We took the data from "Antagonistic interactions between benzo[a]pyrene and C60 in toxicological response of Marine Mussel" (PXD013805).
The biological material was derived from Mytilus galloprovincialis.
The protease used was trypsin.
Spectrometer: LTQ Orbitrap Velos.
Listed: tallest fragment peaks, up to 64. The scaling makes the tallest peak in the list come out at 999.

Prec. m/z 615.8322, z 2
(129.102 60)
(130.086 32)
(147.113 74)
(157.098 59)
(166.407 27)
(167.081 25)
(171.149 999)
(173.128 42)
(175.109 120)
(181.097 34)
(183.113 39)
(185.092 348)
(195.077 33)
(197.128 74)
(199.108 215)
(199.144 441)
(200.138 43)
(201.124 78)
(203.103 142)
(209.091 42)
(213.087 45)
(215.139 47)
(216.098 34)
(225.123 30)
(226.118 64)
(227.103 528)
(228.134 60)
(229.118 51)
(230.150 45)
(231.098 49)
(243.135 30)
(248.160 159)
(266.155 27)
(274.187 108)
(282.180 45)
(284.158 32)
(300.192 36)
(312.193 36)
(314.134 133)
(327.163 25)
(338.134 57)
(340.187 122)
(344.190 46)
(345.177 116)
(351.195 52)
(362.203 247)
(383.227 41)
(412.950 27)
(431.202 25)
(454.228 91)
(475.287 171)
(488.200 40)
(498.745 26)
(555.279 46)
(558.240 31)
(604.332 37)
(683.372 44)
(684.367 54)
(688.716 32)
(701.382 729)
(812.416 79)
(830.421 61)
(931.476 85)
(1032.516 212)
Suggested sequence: VVTTEPEINTK [almost certain]
Modified residues: none
Elemental formula: C53H91N13O20
Monoisotopic mass: 1229.6503 Da
Precursor error: -0.4 ppm
Source protein: Nuclear migration protein nudC (MGAL_10B074680, A0A8B6GXZ3)
Protein positions: 259-269
Measured neutral mass: 1229.650 Da
Stretches of unproven order: none
Ions assigned: a2 (171.149), y6 (701.382), internal-EP (227.103), b2 (199.144), internal-TT-H2O (185.092), y3 (362.203), internal-EP-CO (199.108), y9 (1032.516), y4 (475.287), y2 (248.160), internal-TT (203.103), internal-PEI (340.187), internal-TT-CO (175.109), y3-NH3 (345.177), internal-PEIN (454.228), y8 (931.476), y7-H2O (812.416), internal-VT (201.124), y1 (147.113), y7 (830.421), internal-IN (228.134), y1-H2O (129.102), y6^2+ (351.195), internal-TE (231.098), internal-EI-CO (215.139), y3-H2O (344.190), internal-PEINT (555.279), internal-TE-H2O (213.087), y2-H2O (230.150), b3-H2O (282.180), y6-H2O (683.372), internal-IN-CO (200.138), internal-VT-CO (173.128), internal-EP-H2O (209.091), b4-H2O (383.227), internal-VT-H2O (183.113), y5 (604.332), b3 (300.192), internal-NT (216.098), y1-NH3 (130.086), internal-EI-H2O (225.123), internal-EI (243.135)